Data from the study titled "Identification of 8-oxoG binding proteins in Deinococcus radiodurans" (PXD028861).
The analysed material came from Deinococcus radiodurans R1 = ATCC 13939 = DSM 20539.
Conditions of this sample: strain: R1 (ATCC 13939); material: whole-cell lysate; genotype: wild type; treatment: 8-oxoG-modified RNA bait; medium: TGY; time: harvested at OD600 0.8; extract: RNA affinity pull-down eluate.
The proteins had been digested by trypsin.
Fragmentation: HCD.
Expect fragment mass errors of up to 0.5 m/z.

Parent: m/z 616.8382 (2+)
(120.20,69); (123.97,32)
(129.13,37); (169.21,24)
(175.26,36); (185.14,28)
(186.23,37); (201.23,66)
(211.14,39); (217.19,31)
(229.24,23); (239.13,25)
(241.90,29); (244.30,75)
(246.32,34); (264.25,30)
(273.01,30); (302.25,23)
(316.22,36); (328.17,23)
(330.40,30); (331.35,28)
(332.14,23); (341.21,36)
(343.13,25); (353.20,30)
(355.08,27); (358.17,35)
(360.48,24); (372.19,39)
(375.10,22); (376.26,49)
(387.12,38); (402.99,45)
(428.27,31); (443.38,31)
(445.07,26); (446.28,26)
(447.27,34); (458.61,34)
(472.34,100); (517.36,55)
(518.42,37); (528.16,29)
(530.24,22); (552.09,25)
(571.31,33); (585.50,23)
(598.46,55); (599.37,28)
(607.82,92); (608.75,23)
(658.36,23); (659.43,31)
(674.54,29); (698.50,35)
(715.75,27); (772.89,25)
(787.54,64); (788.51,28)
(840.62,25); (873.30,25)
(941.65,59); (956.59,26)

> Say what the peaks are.
129.13 y1-18 | 244.30 y2 | 264.25 a2 | 375.10 y3 or b3-18 | 376.26 b3-17 | 446.28 b4-18 | 447.27 b4-17 | 472.34 y4 | 585.50 y5 | 607.82 p-18(2+) | 698.50 y6 | 840.62 y8 | 941.65 y9

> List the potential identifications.
QYTAAIIPMPK
Probability correct: 0.99

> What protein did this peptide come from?
DNA-directed RNA polymerase subunit beta (rpoB, Q9RVV9), residues 174 to 184.

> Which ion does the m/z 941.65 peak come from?
m/z 941.65 corresponds to y9, i.e. the last 9 residues (TAAIIPMPK), charge 1+.

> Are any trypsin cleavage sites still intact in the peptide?
Missed sites: 0.